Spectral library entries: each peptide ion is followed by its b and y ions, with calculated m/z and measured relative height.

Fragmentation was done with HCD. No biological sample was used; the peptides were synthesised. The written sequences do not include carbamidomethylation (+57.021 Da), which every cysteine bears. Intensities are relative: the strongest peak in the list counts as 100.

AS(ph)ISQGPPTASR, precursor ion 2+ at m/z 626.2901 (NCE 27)
175.12=6 <y1>
262.15=4 <y2>
314.67=6 <y6++>
333.19=6 <y3>
407.21=5 <y8++>
434.24=2 <y4>
450.73=6 <y9++>
507.27=4 <y10++>
531.29=9 <y5>
628.34=66 <y6>
685.36=100 <y7>
813.42=31 <y8>
900.45=53 <y9>
1013.54=2 <y10>

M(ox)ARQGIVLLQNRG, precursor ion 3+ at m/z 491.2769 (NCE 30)
232.14=2 <y2>
237.62=2 <y4++>
280.63=10 <b5++>
294.17=8 <y5++>
337.18=17 <b6++>
346.18=22 <y3>
350.71=5 <y6++>
375.18=2 <b3>
386.71=15 <b7++>
443.25=4 <b8++>
474.24=86 <y4>
503.24=2 <b4>
560.26=28 <b5>
587.33=100 <y5>
620.85=5 <b11++>
662.89=1 <y12++>
673.35=69 <b6>
700.41=73 <y6>
772.41=62 <b7>
799.48=25 <y7>
885.50=22 <b8>
998.58=2 <b9>

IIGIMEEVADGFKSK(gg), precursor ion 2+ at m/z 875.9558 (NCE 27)
227.18=16 <b2>
284.20=57 <b3>
397.28=24 <b4>
476.28=21 <y3>
677.82=15 <y11++>
680.37=23 <y5>
762.87=28 <y13++>
795.40=29 <y6>
819.41=23 <y14++>
866.44=100 <y7>
965.51=50 <y8>
1094.55=39 <y9>
1223.59=53 <y10>
1354.63=98 <y11>
1524.74=32 <y13>

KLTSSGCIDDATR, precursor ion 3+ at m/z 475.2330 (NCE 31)
175.12=15 <y1>
242.19=5 <b2>
276.17=7 <y2>
343.23=5 <b3>
347.20=35 <y3>
430.27=1 <b4>
462.23=44 <y4>
517.30=7 <b5>
574.32=16 <b6>
577.26=100 <y5>
690.34=27 <y6>
734.35=39 <b7>
847.43=3 <b8>
850.37=2 <y7>

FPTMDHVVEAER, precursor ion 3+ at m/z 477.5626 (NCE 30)
175.12=14 <y1>
245.13=8 <b2>
302.16=3 <y5++>
304.16=2 <y2>
365.15=9 <b6++>
375.20=18 <y3>
414.69=2 <b7++>
420.22=20 <y7++>
477.74=14 <y8++>
504.24=49 <y4>
543.26=26 <y9++>
592.24=5 <b5>
593.78=86 <y10++>
603.31=100 <y5>
642.31=63 <y11++>
702.38=33 <y6>
729.30=16 <b6>
828.37=1 <b7>
839.44=14 <y7>
954.46=14 <y8>
1085.50=6 <y9>
1186.55=3 <y10>

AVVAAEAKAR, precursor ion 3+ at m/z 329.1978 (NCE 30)
171.11=86 <b2>
175.12=33 <y1>
223.15=11 <y4++>
246.16=18 <y2>
270.18=3 <b3>
287.67=11 <y5++>
323.19=61 <y6++>
358.71=71 <y7++>
374.25=25 <y3>
408.24=14 <y8++>
445.29=84 <y4>
574.33=64 <y5>
645.37=100 <y6>
716.40=63 <y7>
815.47=1 <y8>

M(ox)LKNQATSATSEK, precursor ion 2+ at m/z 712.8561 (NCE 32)
147.11=22 <y1>
261.13=31 <b2>
276.16=11 <y2>
363.19=28 <y3>
389.22=14 <b3>
464.24=22 <y4>
503.26=11 <b4>
535.27=14 <y5>
582.80=61 <y11++>
622.30=25 <y6>
631.32=11 <b5>
639.34=11 <y12++>
702.36=8 <b6>
723.35=31 <y7>
794.39=39 <y8>
803.41=6 <b7>
890.44=3 <b8>
922.45=31 <y9>
961.48=6 <b9>
1036.49=100 <y10>
1062.52=6 <b10>
1149.56=3 <b11>
1164.59=33 <y11>
1277.67=3 <y12>
1278.60=6 <b12>

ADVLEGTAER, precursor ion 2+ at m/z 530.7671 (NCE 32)
175.12=9 <y1>
187.07=13 <b2>
286.14=47 <b3>
304.16=2 <y2>
375.20=5 <y3>
388.20=2 <y7++>
399.22=5 <b4>
476.25=8 <y4>
528.27=2 <b5>
533.27=74 <y5>
662.31=100 <y6>
775.39=70 <y7>
874.46=10 <y8>
989.49=2 <y9>

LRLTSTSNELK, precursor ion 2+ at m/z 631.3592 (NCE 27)
147.11=51 <y1>
260.20=72 <y2>
270.19=8 <b2>
383.28=2 <b3>
389.24=4 <y3>
437.24=6 <b8++>
484.32=4 <b4>
501.76=32 <b9++>
503.28=4 <y4>
558.31=7 <b10++>
571.36=3 <b5>
574.82=2 <y10++>
590.31=5 <y5>
672.40=7 <b6>
691.36=3 <y6>
759.44=11 <b7>
778.39=4 <y7>
873.48=18 <b8>
879.44=5 <y8>
992.53=12 <y9>
1002.52=100 <b9>
1115.61=49 <b10>

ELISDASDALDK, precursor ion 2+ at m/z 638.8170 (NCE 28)
147.11=2 <y1>
243.13=55 <b2>
262.14=7 <y2>
356.22=6 <b3>
375.22=2 <y3>
446.26=6 <y4>
517.75=6 <y10++>
561.29=2 <y5>
648.32=15 <y6>
719.36=23 <y7>
834.38=27 <y8>
921.42=100 <y9>
1034.50=51 <y10>

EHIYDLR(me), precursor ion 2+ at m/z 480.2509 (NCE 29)
189.13=10 <y1>
267.11=65 <b2>
302.22=49 <y2>
380.19=19 <b3>
415.73=35 <y6++>
417.25=18 <y3>
580.31=92 <y4>
658.28=2 <b5>
693.39=100 <y5>
830.45=1 <y6>

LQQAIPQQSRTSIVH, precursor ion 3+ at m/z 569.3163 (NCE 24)
156.08=20 <y1>
242.15=53 <b2>
255.15=5 <y2>
370.21=10 <b3>
441.25=9 <b4>
554.33=7 <b5>
576.81=100 <y10++>
633.35=20 <y11++>
668.87=33 <y12++>
669.86=4 <b12++>
732.90=86 <y13++>
796.93=1 <y14++>
1152.61=8 <y10>

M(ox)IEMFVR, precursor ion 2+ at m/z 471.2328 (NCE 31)
175.12=24 <y1>
261.13=12 <b2>
274.19=11 <y2>
390.17=10 <b3>
421.26=22 <y3>
552.30=41 <y4>
681.34=100 <y5>
794.42=18 <y6>

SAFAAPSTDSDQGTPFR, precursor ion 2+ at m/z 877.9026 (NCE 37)
159.08=11 <b2>
175.12=10 <y1>
306.14=48 <b3>
377.18=18 <b4>
419.24=22 <y3>
448.22=3 <b5>
520.29=3 <y4>
577.31=9 <y5>
654.30=6 <y12++>
705.37=52 <y6>
820.39=5 <y7>
907.43=36 <y8>
1022.45=10 <y9>
1123.50=11 <y10>
1210.53=22 <y11>
1307.59=100 <y12>
1378.62=14 <y13>
1449.66=6 <y14>